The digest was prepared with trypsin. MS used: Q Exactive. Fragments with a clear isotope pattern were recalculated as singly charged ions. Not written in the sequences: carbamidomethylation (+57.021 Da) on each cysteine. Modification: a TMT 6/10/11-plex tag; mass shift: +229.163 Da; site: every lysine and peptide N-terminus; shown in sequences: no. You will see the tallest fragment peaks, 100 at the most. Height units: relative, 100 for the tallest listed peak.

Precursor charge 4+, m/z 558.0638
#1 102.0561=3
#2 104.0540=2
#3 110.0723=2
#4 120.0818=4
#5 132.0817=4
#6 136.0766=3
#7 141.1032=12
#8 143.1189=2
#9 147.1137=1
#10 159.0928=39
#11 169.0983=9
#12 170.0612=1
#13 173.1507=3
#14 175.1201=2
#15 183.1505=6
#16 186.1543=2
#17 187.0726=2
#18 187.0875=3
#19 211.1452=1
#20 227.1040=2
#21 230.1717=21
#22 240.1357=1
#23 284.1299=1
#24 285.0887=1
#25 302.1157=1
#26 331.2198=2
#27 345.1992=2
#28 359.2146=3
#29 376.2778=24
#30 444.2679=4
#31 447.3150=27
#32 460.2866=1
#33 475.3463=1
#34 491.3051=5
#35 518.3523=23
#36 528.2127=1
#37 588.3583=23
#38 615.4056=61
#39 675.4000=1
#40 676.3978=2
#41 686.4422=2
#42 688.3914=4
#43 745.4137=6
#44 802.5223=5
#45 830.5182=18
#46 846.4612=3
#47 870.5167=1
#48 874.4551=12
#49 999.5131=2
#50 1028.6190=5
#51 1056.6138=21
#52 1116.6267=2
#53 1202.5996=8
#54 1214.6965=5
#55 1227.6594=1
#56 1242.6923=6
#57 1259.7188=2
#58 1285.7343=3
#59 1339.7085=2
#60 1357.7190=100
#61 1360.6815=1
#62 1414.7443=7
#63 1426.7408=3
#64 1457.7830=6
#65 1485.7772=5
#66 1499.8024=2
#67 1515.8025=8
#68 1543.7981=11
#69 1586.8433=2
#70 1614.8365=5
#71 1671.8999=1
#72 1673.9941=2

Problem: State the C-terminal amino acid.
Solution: K (lysine).

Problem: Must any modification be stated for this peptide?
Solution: No reportable modification.

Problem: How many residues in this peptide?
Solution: 14 residues long.

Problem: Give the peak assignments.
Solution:
imm E: 102.06
int AP-28: 141.10
imm W: 159.09
int AP: 169.10
int PE: 227.10
intact tag: 230.17
int APA: 240.14
int WD: 302.12
a(1): 331.22
b(1): 359.21
y(1): 376.28
y(2): 447.32
y(3): 518.35
int PEWD: 528.21
y(4): 615.41
y(5): 686.44
a(4): 802.52
b(4): 830.52
a(6): 1028.62
b(6): 1056.61
a(7): 1214.70
b(7): 1242.69
b(8)-18: 1339.71
b(8): 1357.72
a(9): 1515.80
b(9): 1543.80
a(10): 1586.84
b(10): 1614.84

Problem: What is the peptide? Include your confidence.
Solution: EGGKPEWDWAPAAK
Chance of being right: 99%

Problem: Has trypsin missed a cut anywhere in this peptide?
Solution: None.

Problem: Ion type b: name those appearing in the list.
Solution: b1, b4, b6, b7, b8, b9 and b10.

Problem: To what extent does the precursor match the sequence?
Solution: Theoretical m/z = 558.0622, thus error = +2.8 ppm.